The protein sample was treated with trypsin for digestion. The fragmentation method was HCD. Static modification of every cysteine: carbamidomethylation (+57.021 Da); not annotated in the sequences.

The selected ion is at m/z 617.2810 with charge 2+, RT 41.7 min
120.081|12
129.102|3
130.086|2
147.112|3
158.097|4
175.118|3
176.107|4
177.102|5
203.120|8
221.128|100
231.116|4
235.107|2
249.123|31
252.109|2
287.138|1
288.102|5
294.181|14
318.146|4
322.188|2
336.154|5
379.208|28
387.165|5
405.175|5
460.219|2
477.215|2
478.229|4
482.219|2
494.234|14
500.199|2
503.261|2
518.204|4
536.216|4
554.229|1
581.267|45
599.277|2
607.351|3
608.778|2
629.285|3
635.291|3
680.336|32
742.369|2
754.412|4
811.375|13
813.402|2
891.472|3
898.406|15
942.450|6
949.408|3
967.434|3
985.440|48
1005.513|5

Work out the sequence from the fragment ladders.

The neutral mass is 1232.547 Da for the 2+ precursor at m/z 617.2810.

y ladder, starting at 19.018 for water plus a proton, read from the C-terminus:
y1 175.118: +156.100 = R
y2 322.188: +147.070 = F
y3 379.208: +57.020 = G
y4 494.234: +115.026 = tentatively D
y5 581.267: +87.033 = S
y6 680.336: +99.069 = V
y7 811.375: +131.039 = M
y8 898.406: +87.031 = S
y9 985.440: +87.034 = S
Mass difference, last y ion to MH+: 248.11 = a gap that fits F + T (order open)

Reading the b ions from the N-terminus, with a proton (1.007) as the start:
b2 249.123: +248.116 = a gap that fits F + T (order open)
b3 336.154: +87.031 = S
b5 554.229: +218.075 = a gap that fits A + M(+15.99), or M + S (order open)

Sequence with mass gaps: [248.116 Da]SSMVS[115.026 Da]GFR.

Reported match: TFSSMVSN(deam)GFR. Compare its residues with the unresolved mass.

248.116: TF, 248.116 by calculation
115.026: N(deam), 115.027 by calculation
Calculated mass 1232.550 Da; observed 1232.547 Da.

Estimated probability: 99%
Peak assignments: y1 (175.12), y2 (322.19), y3 (379.21), y4 (494.23), y5 (581.27), y6 (680.34), y7 (811.38), y8 (898.41), y9 (985.44), b2 (249.12), b3 (336.15), b5 (554.23), y9-18 (967.43), b2-18 (231.12), b3-18 (318.15), b4-18 (405.18), b5-18 (536.22), b6-18 (635.29), a2 (221.13), int(FS) (235.11), imm F (120.08)